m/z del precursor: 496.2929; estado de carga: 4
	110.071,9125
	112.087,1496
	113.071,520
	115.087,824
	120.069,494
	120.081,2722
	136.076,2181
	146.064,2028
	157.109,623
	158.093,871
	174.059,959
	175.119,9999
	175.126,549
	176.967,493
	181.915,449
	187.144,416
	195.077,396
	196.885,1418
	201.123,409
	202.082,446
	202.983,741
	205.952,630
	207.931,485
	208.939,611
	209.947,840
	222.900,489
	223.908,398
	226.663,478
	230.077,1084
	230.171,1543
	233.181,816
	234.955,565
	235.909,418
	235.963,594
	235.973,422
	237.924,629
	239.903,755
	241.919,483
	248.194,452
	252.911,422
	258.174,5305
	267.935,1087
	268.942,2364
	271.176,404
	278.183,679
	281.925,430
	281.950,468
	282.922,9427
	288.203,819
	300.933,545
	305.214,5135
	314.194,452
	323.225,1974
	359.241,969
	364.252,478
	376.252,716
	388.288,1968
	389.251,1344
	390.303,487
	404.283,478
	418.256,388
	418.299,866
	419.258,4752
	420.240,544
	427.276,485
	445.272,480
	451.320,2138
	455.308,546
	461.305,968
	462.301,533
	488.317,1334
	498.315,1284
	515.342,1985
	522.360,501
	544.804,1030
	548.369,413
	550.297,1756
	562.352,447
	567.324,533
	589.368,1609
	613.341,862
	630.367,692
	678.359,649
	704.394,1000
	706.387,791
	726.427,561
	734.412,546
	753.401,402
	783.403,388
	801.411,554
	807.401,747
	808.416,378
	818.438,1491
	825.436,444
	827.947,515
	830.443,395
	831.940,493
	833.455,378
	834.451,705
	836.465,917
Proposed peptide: [+304.2071]-NMQEK[+304.2071]LDALRR, high, 99%
Mods: a TMTpro tag on the N-terminus and a TMTpro tag on K5
Calculated mass: 1981.1388 Da
Precursor mass error: +1.9 ppm
Matched intensity: 32%
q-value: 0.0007
Protein match: Golgin subfamily B member 1 (GOLGB1, Q14789)
Species: Homo sapiens
Residues the ladder does not order: K5-L6, A8-R10
Fragment ions: {"immonium R-NH3": 112.087, "y1-H2O": 157.109, "y1-NH3": 158.093, "y1": 175.119, "y4²⁺": 258.174, "tag ion": 305.214, "y2-NH3": 314.194, "b1": 419.258, "y3-NH3": 427.276, "y4-NH3": 498.315, "y4": 515.342, "b2": 550.297, "y5-NH3": 613.341, "y5": 630.367, "b3": 678.359, "y6-NH3": 726.427, "b7²⁺": 734.412, "b4": 807.401}

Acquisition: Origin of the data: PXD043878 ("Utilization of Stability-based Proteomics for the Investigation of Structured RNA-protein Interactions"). Sample: Homo sapiens. Recorded for this sample: strain: LNCaP; material: nuclear lysate. The sample was digested using trypsin. The peptide ions were fragmented by HCD; the mass spectrometer was Orbitrap Exploris 480.